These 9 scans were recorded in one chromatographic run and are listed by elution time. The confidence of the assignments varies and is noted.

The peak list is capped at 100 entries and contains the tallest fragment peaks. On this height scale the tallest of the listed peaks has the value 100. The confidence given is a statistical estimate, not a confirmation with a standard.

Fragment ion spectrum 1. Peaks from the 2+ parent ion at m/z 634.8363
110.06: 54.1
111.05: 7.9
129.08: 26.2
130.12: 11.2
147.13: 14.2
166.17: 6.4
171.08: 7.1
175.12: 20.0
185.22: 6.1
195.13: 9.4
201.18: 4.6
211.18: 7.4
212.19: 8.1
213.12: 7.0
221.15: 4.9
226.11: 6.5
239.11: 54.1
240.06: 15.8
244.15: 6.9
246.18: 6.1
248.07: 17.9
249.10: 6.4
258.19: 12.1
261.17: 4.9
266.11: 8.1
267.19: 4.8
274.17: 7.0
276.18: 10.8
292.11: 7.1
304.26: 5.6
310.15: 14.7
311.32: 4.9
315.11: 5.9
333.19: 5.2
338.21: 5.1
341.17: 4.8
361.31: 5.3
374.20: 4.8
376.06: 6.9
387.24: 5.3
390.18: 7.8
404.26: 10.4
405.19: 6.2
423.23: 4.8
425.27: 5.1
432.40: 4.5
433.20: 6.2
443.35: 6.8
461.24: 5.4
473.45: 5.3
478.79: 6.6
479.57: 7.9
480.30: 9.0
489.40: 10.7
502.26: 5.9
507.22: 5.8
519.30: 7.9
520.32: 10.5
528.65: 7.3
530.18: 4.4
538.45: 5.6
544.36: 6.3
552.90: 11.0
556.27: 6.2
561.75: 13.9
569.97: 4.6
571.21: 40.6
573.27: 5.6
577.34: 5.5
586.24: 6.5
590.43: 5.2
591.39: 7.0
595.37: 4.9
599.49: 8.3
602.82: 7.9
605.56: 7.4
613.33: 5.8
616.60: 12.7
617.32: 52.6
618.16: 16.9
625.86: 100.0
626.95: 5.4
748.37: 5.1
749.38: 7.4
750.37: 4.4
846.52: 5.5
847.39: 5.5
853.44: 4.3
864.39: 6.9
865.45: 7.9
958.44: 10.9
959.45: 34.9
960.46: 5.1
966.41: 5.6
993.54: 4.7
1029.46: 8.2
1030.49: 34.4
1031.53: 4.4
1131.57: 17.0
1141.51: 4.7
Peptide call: HTAPLSAADKEK as its M+1 isotope [near certain]
PTMs: none
Explained intensity: 22%
Annotation: 147.13 -> y1, 276.18 -> y2, 404.26 -> y3, 519.30 -> y4, 748.37 -> y7, 958.44 -> y9, 1029.46 -> y10, 239.11 -> b2, 310.15 -> b3, 520.32 -> b5, 749.38 -> b8, 864.39 -> b9, 129.08 -> y1-H2O, 258.19 -> y2-H2O, 387.24 -> y3-NH3, 573.27 -> y5-NH3, 221.15 -> b2-H2O, 292.11 -> b3-H2O, 211.18 -> a2, 750.37 -> b8 13C

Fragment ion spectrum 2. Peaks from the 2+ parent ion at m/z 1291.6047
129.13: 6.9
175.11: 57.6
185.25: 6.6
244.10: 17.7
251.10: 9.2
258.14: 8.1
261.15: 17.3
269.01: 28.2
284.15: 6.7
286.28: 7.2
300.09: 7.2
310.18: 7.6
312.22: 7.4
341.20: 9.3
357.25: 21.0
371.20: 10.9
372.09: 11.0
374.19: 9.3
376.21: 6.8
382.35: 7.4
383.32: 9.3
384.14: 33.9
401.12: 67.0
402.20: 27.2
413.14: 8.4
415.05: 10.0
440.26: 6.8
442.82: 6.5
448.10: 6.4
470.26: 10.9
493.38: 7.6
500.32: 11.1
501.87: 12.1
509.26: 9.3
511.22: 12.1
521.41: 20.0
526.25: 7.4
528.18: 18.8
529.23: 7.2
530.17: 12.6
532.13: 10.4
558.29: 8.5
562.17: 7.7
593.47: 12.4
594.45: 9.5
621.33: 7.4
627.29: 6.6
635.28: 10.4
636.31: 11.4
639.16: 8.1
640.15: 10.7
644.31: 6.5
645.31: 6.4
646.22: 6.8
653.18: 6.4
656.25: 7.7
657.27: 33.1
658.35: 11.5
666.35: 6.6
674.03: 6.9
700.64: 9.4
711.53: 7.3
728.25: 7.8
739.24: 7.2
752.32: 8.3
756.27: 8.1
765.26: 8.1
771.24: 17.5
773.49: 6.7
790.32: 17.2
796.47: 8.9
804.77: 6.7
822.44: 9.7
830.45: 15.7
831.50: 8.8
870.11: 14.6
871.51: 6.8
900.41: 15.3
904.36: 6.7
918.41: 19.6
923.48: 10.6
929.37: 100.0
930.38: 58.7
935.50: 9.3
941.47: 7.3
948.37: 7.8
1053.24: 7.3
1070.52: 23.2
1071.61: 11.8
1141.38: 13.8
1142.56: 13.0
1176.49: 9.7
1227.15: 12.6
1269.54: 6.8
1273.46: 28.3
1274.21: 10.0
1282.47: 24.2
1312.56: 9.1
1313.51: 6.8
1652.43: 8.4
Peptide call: ERLEEVNAELEQPDVWNEPER as its M+1 isotope [long shot] / ERLEEVNAELEQ(deam)PDVWNEPER [long shot] / ERLEEVNAELEQPDVWN(deam)EPER [long shot]
Annotation, taking the likeliest candidate: 175.11 -> y1, 401.12 -> y3, 530.17 -> y4, 644.31 -> y5, 830.45 -> y6, 929.37 -> y7, 1141.38 -> y9, 1269.54 -> y10, 635.28 -> y10++, 528.18 -> b4, 657.27 -> b5, 756.27 -> b6, 941.47 -> b8, 1070.52 -> b9, 1312.56 -> b11, 384.14 -> y3-NH3, 627.29 -> y5-NH3, 904.36 -> y15-H2O++, 269.01 -> b2-NH3, 511.22 -> b4-NH3, 639.16 -> b5-H2O, 640.15 -> b5-NH3, 739.24 -> b6-NH3, 923.48 -> b8-H2O, 258.14 -> a2, 371.20 -> a3, 728.25 -> a6, 529.23 -> b4 13C, 658.35 -> b5 13C, 831.50 -> y6 13C, 930.38 -> y7 13C, 1071.61 -> b9 13C, 1313.51 -> b11 13C

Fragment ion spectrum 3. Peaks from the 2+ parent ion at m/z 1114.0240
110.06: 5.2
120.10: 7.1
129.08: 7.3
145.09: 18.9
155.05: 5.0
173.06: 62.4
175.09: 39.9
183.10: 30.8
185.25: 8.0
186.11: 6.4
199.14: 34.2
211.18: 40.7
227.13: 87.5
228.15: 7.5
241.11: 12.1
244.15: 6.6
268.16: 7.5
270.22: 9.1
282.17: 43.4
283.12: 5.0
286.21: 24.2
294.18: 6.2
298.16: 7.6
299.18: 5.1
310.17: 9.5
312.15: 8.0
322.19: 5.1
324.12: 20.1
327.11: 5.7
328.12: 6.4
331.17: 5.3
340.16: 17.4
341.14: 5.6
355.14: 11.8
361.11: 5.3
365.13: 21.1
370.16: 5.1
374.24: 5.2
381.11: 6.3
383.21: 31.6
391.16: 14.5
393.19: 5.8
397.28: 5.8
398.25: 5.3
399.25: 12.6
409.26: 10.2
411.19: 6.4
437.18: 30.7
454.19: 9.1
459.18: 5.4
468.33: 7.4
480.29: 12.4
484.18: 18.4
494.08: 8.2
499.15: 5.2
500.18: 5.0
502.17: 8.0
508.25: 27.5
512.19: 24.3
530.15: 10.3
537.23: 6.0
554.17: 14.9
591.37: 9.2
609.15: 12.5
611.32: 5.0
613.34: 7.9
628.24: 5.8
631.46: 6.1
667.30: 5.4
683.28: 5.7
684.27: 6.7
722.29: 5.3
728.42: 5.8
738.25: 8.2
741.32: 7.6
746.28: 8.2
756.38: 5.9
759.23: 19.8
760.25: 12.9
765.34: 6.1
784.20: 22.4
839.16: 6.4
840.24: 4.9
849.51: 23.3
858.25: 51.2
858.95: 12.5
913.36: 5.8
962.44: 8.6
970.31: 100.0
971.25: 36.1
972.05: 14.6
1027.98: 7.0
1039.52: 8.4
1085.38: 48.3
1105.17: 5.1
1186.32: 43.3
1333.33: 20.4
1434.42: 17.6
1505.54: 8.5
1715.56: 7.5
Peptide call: TALPEPLATFTN(deam)GETEYTDR [near certain]
PTMs: deamidation on N12
Explained intensity: 49%
From protein: Virion structural protein (SPN3US_0149, G5DEP2)
Annotation: 175.09 -> y1, 391.16 -> y3, 554.17 -> y4, 683.28 -> y5, 784.20 -> y6, 913.36 -> y7, 970.31 -> y8, 1085.38 -> y9, 1186.32 -> y10, 667.30 -> y11++, 1434.42 -> y12, 1505.54 -> y13, 1715.56 -> y15, 858.25 -> y15++, 1027.98 -> y18++, 173.06 -> b2, 286.21 -> b3, 383.21 -> b4, 512.19 -> b5, 609.15 -> b6, 722.29 -> b7, 537.23 -> y4-NH3, 849.51 -> y15-H2O++, 962.44 -> y17-H2O++, 155.05 -> b2-H2O, 268.16 -> b3-H2O, 365.13 -> b4-H2O, 494.08 -> b5-H2O, 591.37 -> b6-H2O, 145.09 -> a2, 355.14 -> a4, 484.18 -> a5, 765.34 -> a8, 120.10 -> imm. F, 971.25 -> y8 13C

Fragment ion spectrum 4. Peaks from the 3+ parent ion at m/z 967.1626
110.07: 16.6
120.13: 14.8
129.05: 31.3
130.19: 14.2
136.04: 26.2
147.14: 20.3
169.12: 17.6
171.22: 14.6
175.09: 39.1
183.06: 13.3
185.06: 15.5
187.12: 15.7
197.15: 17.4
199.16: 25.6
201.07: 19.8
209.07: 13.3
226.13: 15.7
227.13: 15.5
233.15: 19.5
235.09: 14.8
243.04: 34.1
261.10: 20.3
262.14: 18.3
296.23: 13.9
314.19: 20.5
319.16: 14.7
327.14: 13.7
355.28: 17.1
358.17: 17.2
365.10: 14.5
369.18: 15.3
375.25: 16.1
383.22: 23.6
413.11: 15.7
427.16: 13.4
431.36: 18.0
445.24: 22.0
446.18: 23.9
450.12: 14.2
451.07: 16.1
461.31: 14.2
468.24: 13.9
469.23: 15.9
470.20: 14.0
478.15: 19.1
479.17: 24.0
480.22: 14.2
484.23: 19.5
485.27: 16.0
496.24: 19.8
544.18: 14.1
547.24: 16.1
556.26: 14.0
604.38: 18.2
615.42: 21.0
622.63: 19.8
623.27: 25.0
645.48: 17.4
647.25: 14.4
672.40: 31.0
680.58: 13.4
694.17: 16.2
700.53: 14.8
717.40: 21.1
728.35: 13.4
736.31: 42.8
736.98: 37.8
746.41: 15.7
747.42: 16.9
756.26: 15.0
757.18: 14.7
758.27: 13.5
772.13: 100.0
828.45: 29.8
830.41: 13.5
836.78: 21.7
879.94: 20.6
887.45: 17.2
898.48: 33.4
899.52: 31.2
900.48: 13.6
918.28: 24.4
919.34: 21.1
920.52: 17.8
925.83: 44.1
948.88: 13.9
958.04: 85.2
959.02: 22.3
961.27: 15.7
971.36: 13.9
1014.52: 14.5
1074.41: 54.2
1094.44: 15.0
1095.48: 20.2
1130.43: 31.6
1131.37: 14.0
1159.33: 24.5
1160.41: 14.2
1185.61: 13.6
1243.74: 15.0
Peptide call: LEALHERHEEVQALLGDAGIIADQDR as its M+1 isotope [near certain]
PTMs: none
Explained intensity: 20%
Annotation: 175.09 -> y1, 604.38 -> y5, 717.40 -> y6, 830.41 -> y7, 887.45 -> y8, 1130.43 -> y11, 1243.74 -> y12, 243.04 -> b2, 314.19 -> b3, 427.16 -> b4, 672.40 -> b11++, 772.13 -> b13++, 736.31 -> b12++ or y20+++, 110.07 -> imm. H, 1131.37 -> y11 13C

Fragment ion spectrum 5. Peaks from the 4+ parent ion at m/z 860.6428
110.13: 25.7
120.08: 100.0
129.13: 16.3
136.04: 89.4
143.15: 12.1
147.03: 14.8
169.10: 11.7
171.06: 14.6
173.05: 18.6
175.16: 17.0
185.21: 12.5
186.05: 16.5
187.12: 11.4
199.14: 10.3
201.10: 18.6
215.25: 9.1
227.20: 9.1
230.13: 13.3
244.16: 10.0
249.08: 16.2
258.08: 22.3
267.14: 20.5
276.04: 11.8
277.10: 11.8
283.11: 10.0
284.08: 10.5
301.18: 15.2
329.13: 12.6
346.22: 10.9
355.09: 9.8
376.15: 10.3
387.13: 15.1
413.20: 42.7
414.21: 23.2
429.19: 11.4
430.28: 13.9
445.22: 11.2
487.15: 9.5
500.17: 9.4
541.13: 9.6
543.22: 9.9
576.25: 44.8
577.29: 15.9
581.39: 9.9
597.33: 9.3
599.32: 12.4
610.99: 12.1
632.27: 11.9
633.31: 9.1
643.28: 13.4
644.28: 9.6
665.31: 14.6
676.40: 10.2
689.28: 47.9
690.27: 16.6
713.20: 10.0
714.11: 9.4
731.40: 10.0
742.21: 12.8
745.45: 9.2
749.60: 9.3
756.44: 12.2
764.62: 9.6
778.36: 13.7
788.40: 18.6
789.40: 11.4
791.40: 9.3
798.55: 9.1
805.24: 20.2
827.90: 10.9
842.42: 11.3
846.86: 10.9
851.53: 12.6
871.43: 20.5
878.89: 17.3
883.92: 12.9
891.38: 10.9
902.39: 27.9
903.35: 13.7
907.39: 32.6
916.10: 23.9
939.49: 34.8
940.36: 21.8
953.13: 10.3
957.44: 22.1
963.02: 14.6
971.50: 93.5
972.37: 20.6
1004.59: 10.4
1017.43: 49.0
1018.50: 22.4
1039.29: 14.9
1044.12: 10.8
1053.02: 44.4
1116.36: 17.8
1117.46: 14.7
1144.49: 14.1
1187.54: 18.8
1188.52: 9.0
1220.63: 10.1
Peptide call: AENTM(ox)WHETLHDQFGQYFAVDN(deam)VLYHEK [toss-up] / AENTM(ox)WHETLHDQFGQYFAVDNVLYHEK as its M+1 isotope [toss-up]
Deamidation and a 13C precursor both add about 1 Da.
Annotation, taking the likeliest candidate: 147.03 -> y1, 413.20 -> y3, 576.25 -> y4, 689.28 -> y5, 788.40 -> y6, 1018.50 -> y8, 842.42 -> y14++, 916.10 -> y15++, 201.10 -> b2, 1116.36 -> b9, 878.89 -> b14++, 907.39 -> b15++, 971.50 -> b16++, 1053.02 -> b17++, 129.13 -> y1-H2O, 258.08 -> y2-H2O, 173.05 -> a2, 110.13 -> imm. H, 120.08 -> imm. F, 136.04 -> imm. Y, 577.29 -> y4 13C, 690.27 -> y5 13C, 789.40 -> y6 13C

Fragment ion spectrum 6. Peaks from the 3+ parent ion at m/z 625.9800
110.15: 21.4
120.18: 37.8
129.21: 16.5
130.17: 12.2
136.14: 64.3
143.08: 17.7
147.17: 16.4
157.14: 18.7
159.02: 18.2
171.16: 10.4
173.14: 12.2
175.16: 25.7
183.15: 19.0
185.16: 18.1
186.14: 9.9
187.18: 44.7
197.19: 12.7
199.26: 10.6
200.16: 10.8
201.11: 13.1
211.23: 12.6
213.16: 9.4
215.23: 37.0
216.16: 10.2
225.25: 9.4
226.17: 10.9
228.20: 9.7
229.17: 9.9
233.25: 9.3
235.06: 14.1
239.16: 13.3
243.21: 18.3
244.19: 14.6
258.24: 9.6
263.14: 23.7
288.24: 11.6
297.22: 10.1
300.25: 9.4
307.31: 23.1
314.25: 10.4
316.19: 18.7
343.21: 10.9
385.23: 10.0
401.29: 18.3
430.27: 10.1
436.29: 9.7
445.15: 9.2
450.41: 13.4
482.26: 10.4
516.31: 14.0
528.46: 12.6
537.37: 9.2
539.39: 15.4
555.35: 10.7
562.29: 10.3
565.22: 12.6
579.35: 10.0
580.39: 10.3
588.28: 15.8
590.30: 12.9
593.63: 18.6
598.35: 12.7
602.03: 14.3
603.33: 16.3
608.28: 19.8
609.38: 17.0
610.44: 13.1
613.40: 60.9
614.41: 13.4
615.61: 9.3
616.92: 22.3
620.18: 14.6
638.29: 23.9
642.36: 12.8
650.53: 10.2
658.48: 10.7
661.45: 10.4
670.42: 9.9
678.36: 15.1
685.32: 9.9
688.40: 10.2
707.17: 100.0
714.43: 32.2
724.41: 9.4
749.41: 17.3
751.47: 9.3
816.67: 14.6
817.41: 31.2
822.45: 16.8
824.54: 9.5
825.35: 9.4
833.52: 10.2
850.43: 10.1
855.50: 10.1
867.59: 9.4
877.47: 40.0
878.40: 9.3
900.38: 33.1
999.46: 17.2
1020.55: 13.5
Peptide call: THN(deam)QGVFDVYTPDILR [toss-up] / THNQ(deam)GVFDVYTPDILR [toss-up]
The peaks do not settle the modification site.
Annotation, taking the likeliest candidate: 175.16 -> y1, 288.24 -> y2, 401.29 -> y3, 516.31 -> y4, 613.40 -> y5, 714.43 -> y6, 877.47 -> y7, 239.16 -> b2, 482.26 -> b4, 638.29 -> b6, 900.38 -> b8, 999.46 -> b9, 157.14 -> y1-H2O, 110.15 -> imm. H, 120.18 -> imm. F, 136.14 -> imm. Y, 614.41 -> y5 13C, 878.40 -> y7 13C

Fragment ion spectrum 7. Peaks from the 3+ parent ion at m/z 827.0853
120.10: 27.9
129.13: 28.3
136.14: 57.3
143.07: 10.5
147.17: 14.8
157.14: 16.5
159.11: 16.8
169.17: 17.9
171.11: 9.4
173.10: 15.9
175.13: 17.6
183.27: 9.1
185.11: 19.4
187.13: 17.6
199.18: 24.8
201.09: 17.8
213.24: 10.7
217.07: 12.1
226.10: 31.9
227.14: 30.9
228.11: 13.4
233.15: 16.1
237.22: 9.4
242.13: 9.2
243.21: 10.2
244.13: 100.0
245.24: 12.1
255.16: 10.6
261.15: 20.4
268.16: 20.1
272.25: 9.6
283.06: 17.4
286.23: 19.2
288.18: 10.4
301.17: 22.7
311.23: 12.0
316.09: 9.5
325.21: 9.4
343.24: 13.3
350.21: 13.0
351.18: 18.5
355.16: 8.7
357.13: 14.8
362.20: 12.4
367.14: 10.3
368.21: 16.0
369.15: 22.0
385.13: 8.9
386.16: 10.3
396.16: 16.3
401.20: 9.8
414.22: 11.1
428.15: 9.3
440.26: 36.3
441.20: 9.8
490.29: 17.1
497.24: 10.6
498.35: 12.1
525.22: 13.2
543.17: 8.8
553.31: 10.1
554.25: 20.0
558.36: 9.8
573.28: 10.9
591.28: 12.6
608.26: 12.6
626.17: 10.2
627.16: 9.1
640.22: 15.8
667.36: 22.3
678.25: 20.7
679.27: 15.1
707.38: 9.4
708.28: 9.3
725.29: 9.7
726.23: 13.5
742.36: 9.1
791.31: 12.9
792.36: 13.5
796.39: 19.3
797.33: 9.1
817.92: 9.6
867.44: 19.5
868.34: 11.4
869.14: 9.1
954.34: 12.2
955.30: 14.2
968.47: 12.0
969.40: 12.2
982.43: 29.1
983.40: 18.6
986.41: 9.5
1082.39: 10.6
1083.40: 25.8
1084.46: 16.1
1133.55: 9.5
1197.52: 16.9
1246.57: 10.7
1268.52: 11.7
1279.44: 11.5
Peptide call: ENGIETVKDFVYTDAELNPVPK as its M+1 isotope [near certain]
PTMs: none
Explained intensity: 37%
From protein: Putative virion structural protein 10 (SPN3US_0084, G5DEH7)
Annotation: 147.17 -> y1, 244.13 -> y2, 343.24 -> y3, 440.26 -> y4, 554.25 -> y5, 667.36 -> y6, 796.39 -> y7, 867.44 -> y8, 982.43 -> y9, 1246.57 -> y11, 414.22 -> b4, 543.17 -> b5, 986.41 -> b9, 1133.55 -> b10, 226.10 -> y2-H2O, 325.21 -> y3-H2O, 283.06 -> b3-H2O, 396.16 -> b4-H2O, 525.22 -> b5-H2O, 725.29 -> b7-H2O, 969.40 -> b9-NH3, 386.16 -> a4, 968.47 -> y17++ or b9-H2O, 120.10 -> imm. F, 136.14 -> imm. Y, 441.20 -> y4 13C, 797.33 -> y7 13C, 983.40 -> y9 13C

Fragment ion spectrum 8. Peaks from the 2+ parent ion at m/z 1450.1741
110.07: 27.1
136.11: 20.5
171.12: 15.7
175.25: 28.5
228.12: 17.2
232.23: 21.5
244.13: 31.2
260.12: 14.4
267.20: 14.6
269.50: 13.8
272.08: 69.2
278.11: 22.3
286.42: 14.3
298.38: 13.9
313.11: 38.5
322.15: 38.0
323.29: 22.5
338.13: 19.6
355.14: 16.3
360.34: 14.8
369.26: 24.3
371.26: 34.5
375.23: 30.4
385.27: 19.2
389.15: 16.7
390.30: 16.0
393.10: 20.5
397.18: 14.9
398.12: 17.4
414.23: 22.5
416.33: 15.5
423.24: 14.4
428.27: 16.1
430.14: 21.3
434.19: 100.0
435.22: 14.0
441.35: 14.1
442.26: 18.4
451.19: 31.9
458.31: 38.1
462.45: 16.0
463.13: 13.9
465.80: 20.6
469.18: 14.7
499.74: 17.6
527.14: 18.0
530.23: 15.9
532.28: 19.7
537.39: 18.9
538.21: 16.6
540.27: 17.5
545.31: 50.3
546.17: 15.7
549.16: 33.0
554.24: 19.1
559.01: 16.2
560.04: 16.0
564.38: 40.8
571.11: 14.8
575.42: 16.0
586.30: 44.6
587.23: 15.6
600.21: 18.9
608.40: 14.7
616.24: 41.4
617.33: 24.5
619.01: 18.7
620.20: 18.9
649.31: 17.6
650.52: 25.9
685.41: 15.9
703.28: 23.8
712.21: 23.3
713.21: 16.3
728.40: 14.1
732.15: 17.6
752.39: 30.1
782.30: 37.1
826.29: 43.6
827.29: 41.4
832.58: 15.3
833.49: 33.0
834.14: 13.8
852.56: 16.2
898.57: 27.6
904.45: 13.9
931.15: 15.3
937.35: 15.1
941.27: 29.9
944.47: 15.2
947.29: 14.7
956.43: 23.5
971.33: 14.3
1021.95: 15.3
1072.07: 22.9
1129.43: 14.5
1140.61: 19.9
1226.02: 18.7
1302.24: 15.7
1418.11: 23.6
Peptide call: IAHELM(ox)ADLEKETVDFVDNYDGTEK as its M+1 isotope [likely]
Annotation: 434.19 -> y4, 549.16 -> y5, 712.21 -> y6, 826.29 -> y7, 941.27 -> y8, 322.15 -> b3, 451.19 -> b4, 564.38 -> b5, 782.30 -> b7, 423.24 -> a4, 110.07 -> imm. H, 136.11 -> imm. Y, 435.22 -> y4 13C

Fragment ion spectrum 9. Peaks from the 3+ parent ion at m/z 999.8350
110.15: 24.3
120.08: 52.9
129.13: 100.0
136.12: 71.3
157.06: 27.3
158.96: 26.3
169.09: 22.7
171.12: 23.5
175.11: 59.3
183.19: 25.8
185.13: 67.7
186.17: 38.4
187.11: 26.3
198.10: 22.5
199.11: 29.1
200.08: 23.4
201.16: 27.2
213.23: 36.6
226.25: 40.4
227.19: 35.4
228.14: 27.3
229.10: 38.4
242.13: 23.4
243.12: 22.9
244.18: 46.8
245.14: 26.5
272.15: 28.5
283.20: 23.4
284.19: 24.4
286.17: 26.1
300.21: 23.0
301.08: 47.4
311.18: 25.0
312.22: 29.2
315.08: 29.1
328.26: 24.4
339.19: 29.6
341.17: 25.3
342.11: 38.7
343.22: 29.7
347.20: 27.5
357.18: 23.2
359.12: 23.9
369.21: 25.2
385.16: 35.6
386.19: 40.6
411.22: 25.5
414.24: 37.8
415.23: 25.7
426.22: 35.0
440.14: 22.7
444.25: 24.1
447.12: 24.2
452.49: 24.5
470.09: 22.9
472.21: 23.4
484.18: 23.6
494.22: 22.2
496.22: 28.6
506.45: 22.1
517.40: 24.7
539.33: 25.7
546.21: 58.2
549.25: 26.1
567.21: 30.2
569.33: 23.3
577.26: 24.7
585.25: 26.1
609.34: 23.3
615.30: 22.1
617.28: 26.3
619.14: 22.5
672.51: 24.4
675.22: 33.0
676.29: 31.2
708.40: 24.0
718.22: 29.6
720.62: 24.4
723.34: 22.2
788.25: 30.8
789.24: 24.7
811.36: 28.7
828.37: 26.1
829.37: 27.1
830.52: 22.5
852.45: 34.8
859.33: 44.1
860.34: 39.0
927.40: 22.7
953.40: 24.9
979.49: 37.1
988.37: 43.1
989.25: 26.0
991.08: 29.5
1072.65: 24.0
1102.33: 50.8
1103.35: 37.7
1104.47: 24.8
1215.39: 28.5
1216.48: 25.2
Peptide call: GKDLYQFWGDIITDKLNEALEAQGDR as its M+2 isotope [near certain]
PTMs: none
Explained intensity: 28%
Annotation: 175.11 -> y1, 347.20 -> y3, 546.21 -> y5, 675.22 -> y6, 788.25 -> y7, 859.33 -> y8, 988.37 -> y9, 1102.33 -> y10, 672.51 -> y12++, 979.49 -> y18++, 1072.65 -> y19++, 301.08 -> b3, 414.24 -> b4, 577.26 -> b5, 852.45 -> b7, 157.06 -> y1-H2O, 169.09 -> b2-NH3, 549.25 -> a5, 120.08 -> imm. F, 136.12 -> imm. Y, 158.96 -> imm. W, 989.25 -> y9 13C, 1103.35 -> y10 13C

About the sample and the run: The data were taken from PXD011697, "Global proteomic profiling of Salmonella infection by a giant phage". The sample derives from Salmonella phage SPN3US. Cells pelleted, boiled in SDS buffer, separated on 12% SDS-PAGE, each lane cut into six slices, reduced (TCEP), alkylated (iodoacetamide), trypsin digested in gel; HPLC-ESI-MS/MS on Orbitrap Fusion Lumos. Sample conditions: material: cells; medium: M9CA medium with glucose. Proteins were proteolysed with trypsin. The experiment used Orbitrap Fusion Lumos as its mass spectrometer. Fragments were measured at unit resolution, so match them within 0.5 m/z.